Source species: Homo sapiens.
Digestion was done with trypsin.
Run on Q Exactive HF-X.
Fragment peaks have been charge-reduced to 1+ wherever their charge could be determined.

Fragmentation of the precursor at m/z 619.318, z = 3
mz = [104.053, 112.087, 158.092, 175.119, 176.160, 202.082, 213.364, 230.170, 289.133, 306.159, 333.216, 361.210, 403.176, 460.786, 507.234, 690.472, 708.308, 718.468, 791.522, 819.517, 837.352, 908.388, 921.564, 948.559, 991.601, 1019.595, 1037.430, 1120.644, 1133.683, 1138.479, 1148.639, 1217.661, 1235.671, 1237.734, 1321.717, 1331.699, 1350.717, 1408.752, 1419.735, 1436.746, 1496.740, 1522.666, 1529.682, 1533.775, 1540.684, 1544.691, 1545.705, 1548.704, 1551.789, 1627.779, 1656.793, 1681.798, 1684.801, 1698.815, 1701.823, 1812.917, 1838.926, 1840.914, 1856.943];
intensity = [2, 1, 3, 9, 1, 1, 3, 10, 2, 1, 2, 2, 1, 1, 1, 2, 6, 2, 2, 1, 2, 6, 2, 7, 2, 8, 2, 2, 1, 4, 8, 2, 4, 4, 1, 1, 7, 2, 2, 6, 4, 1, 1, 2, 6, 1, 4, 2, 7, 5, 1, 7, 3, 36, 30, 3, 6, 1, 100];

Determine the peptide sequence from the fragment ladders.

The precursor ion at m/z 619.318 carries charge 3+, so its neutral mass is 1854.932 Da.

The y ladder begins at 19.018 (water plus a proton) and is read from the C-terminus:
y1 175.119: +156.101 = R
y2 306.159: +131.040 = M
y4 507.234: +201.075 = possibly N + S (order not shown)
y6 708.308: +201.074 = possibly N + S (order not shown)
y7 837.352: +129.044 = E
y8 908.388: +71.036 = A
y9 1037.430: +129.042 = E
y10 1138.479: +101.049 = T
Final y -> MH+: 717.46 = possibly K(+229.16) + M, after taking off the terminal +229.16 (order not shown)

b ions, from the N-terminus, starting at a proton (1.007):
b1 361.210: +360.203 = M with the terminal +229.16
b2 718.468: +357.258 = K(+229.16)
b3 819.517: +101.049 = T
b4 948.559: +129.042 = E
b5 1019.595: +71.036 = A
b6 1148.639: +129.044 = E
b7 1235.671: +87.032 = S
b9 1436.746: +201.075 = possibly N + S (order not shown)
Remaining mass between the last b ion and MH+ - H2O: 401.18 = a gap that this step does not resolve

Between the cleavages of b 1235.671 and y 507.234, by the precursor mass: 114.04 = N
Between the cleavages of b 1436.746 and y 507.234, by the precursor mass: 87.03 = S
Between the cleavages of b 1436.746 and y 306.159, by the precursor mass: 114.04 = N

Spectrum assigned to [TMT6plex]-MK[TMT6plex]TEAESNSNMR (calc. 1854.933 Da).

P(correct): 0.99
Fragment annotation: 230.170 tag ion; 175.119 y1; 1148.639 b6; 1019.595 b5; 948.559 b4; 1436.746 b9; 708.308 y6; 908.388 y8; 1235.671 b7; 1138.479 y10; 158.092 y1-NH3; 361.210 b1; 1120.644 a6; 718.468 b2; 991.601 a5; 837.352 y7; 1037.430 y9; 1533.775 b10-NH3; 104.053 imm(M); 791.522 a3; 1408.752 a9; 1217.661 b7-H2O; 289.133 y2-NH3; 690.472 a2; 333.216 a1; 306.159 y2; 403.176 y3-NH3; 1331.699 b8-H2O; 507.234 y4; 112.087 imm(R-NH3); 819.517 b3